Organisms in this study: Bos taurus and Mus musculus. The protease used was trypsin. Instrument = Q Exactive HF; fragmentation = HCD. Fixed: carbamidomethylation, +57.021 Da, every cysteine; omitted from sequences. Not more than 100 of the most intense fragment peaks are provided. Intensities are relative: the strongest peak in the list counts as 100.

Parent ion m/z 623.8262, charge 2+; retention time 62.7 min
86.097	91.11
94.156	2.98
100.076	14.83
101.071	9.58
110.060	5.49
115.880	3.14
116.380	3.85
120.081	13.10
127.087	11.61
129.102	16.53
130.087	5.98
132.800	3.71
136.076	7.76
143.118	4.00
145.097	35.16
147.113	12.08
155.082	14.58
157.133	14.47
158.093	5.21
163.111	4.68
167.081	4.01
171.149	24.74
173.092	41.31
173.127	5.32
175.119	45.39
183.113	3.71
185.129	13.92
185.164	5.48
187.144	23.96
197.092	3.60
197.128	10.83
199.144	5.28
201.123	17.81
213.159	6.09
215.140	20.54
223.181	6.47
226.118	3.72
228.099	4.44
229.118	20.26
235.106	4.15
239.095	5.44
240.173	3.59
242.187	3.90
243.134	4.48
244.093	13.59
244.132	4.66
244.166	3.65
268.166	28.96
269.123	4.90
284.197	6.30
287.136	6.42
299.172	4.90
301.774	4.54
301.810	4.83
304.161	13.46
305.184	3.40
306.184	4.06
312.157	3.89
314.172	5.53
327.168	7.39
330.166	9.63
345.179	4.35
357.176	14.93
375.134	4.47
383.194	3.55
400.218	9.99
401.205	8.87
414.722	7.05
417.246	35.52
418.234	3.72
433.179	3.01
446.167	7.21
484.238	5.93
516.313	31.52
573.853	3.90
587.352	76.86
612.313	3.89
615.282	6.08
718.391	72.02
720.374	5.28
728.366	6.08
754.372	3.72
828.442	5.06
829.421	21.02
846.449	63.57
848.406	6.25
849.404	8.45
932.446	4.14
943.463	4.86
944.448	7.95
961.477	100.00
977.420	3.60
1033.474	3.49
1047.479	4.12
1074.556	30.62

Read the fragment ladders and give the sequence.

A precursor at m/z 623.8262 with charge 2+ means a neutral mass of 1245.638 Da.

Series: y; read from: C-terminus; start: water plus a proton (19.018):
y1 175.119: +156.101 = R
y2 304.161: +129.042 = E
y3 417.246: +113.085 = L/I
y4 516.313: +99.067 = V
y5 587.352: +71.039 = A
y6 718.391: +131.039 = M
y7 846.449: +128.058 = Q
y8 961.477: +115.028 = D
y9 1074.556: +113.079 = L/I
Interval from the last y ion to the full peptide (MH+): 172.09 = a gap that could be A + T

b-ion ladder, read starting at the N-terminus, from a single proton (1.007):
b2 173.092: +172.085 = a gap that could be A + T
b4 401.205: +228.113 = a gap that could be D + L/I, or E + V, or M + P

Reading, N- to C-terminus: [gap 172.085]LDQMAVLER (unresolved stretches are given as masses). Mass does not tell L from I, so L stands for either.

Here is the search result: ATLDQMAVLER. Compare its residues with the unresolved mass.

Gap 172.085 -> AT (172.085)
Peptide mass: 1245.639 Da (calculated).

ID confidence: confident, 99%
Peak identities: y1 (175.12); y2 (304.16); y3 (417.25); y4 (516.31); y5 (587.35); y6 (718.39); y7 (846.45); y8 (961.48); y9 (1074.56); b2 (173.09); b4 (401.21); y1-NH3 (158.09); y2-NH3 (287.14); y3-NH3 (400.22); y7-H2O (828.44); y7-NH3 (829.42); y7-H2O^2 (414.72); y8-H2O (943.46); y8-NH3 (944.45); b2-H2O (155.08); b3-H2O (268.17); b4-H2O (383.19); a2 (145.10); internal VL-CO (185.16); internal TL-CO (187.14); internal TL-H2O (197.13); internal LD-CO (201.12); internal VL (213.16); internal TL (215.14); internal LD (229.12); internal LE (243.13); internal DQ (244.09); internal AVL (284.20); internal TLD-H2O (312.16); internal TLD (330.17); internal LDQ (357.18); internal DQM (375.13); internal DQMA (446.17); immonium L/I (86.10); immonium Q (101.07)